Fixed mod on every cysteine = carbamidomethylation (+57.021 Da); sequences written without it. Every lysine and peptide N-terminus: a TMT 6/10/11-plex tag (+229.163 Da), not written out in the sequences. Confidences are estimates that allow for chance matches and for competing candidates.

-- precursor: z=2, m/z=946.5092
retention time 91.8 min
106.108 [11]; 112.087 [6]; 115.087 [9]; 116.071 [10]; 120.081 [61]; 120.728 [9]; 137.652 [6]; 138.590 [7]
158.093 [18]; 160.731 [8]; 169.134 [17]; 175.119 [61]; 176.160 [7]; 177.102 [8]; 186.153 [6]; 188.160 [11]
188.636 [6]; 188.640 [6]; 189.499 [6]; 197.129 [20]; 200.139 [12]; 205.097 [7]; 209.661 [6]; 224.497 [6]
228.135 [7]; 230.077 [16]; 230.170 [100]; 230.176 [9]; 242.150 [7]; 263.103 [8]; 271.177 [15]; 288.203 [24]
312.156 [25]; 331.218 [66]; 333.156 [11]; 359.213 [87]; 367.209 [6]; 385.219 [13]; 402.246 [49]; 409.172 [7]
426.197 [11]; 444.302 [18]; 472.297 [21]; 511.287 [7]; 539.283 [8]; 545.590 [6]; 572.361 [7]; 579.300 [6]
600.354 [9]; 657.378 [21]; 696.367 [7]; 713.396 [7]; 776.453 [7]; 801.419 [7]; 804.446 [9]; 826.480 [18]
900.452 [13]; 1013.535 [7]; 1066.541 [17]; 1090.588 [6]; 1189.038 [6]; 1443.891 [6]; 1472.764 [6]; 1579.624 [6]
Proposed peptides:
#1 EIQGFFDIPVDNLR, firm, 99%
Modifications: only the fixed ones | Monoisotopic mass: 1891.0043 Da | Precursor error: -0.2 ppm | Bond coverage: 10 of 13 | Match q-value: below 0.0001 | From protein: GH23275p (Dmel\CG2246, Q9VA53) | Location: 157-170 | Precursor neutral mass: 1891.004 Da
Ion assignments: 175.119 is y1, 288.203 is y2, 402.246 is y3, 713.396 is y6, 826.480 is y7, 359.213 is b1, 472.297 is b2, 600.354 is b3, 657.378 is b4, 804.446 is b5, 1066.541 is b7, 158.093 is y1-NH3, 271.177 is y2-NH3, 385.219 is y3-NH3, 696.367 is y6-NH3, 1472.764 is b11-H2O, 331.218 is a1, 444.302 is a2, 572.361 is a3, 776.453 is a5, 169.134 is PV-CO internal, 177.102 is GF-CO internal, 197.129 is PV internal, 200.139 is NL-CO internal, 205.097 is GF internal, 228.135 is NL internal, 230.077 is DN internal, 242.150 is IQ internal, 263.103 is FD internal, 312.156 is PVD internal, 333.156 is QGF internal, 426.197 is PVDN internal, 539.283 is PVDNL internal, 112.087 is immonium R-NH3, 120.081 is immonium F, 230.170 is whole tag

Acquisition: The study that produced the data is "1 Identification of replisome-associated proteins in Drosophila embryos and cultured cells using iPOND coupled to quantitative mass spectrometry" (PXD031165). Species: Drosophila melanogaster. Cleaved with trypsin. Which fragmentation method? HCD.